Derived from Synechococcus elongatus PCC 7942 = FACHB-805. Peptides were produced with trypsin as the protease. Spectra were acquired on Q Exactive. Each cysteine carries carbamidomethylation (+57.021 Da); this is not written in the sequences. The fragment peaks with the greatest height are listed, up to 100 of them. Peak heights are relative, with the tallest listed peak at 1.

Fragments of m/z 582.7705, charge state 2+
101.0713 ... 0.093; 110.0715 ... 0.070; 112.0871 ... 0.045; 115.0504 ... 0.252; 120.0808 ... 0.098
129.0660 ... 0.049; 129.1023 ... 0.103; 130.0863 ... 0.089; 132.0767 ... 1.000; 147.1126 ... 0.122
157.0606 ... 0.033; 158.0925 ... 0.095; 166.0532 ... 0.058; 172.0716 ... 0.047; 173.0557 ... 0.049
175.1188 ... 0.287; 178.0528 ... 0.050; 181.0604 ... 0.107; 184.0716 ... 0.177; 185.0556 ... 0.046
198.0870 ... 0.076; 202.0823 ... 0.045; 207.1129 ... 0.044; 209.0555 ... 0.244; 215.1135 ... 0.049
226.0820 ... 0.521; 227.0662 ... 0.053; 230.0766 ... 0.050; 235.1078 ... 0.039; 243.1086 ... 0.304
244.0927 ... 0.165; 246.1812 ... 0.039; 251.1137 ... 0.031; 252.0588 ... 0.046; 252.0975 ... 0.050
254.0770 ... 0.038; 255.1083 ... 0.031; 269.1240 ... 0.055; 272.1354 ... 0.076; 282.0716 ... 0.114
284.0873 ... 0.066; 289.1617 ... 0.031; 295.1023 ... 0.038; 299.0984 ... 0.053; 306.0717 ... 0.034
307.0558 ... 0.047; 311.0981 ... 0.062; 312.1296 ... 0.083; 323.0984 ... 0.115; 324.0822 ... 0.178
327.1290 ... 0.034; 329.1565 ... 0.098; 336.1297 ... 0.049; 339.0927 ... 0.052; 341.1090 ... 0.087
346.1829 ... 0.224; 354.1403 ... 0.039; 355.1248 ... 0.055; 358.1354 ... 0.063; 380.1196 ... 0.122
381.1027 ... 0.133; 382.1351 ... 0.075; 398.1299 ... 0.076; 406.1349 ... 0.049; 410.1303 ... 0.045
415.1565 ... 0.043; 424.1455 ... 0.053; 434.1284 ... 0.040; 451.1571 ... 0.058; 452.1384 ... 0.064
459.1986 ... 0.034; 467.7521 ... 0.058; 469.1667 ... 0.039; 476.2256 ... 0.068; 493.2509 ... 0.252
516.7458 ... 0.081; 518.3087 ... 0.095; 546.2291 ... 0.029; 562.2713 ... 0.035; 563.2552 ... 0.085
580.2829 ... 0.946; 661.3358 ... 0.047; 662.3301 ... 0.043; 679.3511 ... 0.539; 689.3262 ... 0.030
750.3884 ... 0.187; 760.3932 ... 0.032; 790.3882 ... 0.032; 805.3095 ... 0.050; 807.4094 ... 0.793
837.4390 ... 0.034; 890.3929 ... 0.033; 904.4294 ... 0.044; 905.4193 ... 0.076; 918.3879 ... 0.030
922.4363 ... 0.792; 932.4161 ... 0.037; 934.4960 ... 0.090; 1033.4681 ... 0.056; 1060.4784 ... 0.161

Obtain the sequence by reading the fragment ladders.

The precursor, m/z 582.7705 with charge state 2+, has neutral mass 1163.526 Da.

With water plus a proton (19.018) as the starting point, the y ladder from the C-terminus reads:
y1 175.1188: +156.1010 = R
y2 289.1617: +114.0429 = N
y3 346.1829: +57.0212 = G
y4 493.2509: +147.0680 = F
y5 580.2829: +87.0320 = S
y6 679.3511: +99.0682 = V
y7 750.3884: +71.0373 = A
y8 807.4094: +57.0210 = G
y9 922.4363: +115.0269 = D
Beyond the last y ion, up to the whole peptide (MH+): 242.10 = a gap that could be N + Q

b ions, from the N-terminus, starting at a proton (1.007):
b2 243.1086: +242.1013 = a gap that could be N + Q
b3 358.1354: +115.0268 = D
b4 415.1565: +57.0211 = G

Partial sequence: <gap 242.1013>DGAVSFGNR.

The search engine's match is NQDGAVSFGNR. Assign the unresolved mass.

242.1013 = NQ (calculated 242.102)
Calculated mass 1163.532 Da; observed 1163.526 Da.

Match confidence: probable
Matched peaks:
immonium Q 101.0713
immonium R-NH3 112.0871
immonium F 120.0808
int(GA) 129.0660
y1-NH3 158.0925
int(GN) 172.0716
int(DG) 173.0557
y1 175.1188
int(SF-CO) 207.1129
a2 215.1135
b2-NH3 226.0820
int(SF) 235.1078
b2 243.1086
int(QD) 244.0927
y2-NH3 272.1354
y2 289.1617
y3-NH3 329.1565
b3-NH3 341.1090
y3 346.1829
b3 358.1354
b4-NH3 398.1299
b4 415.1565
b5-NH3 469.1667
y4-NH3 476.2256
y4 493.2509
y10-H2O^2 516.7458
y5-H2O 562.2713
y5-NH3 563.2552
y5 580.2829
y6-H2O 661.3358
y6-NH3 662.3301
y6 679.3511
y7 750.3884
y8-NH3 790.3882
y8 807.4094
y9-H2O 904.4294
y9 922.4363
y10-NH3 1033.4681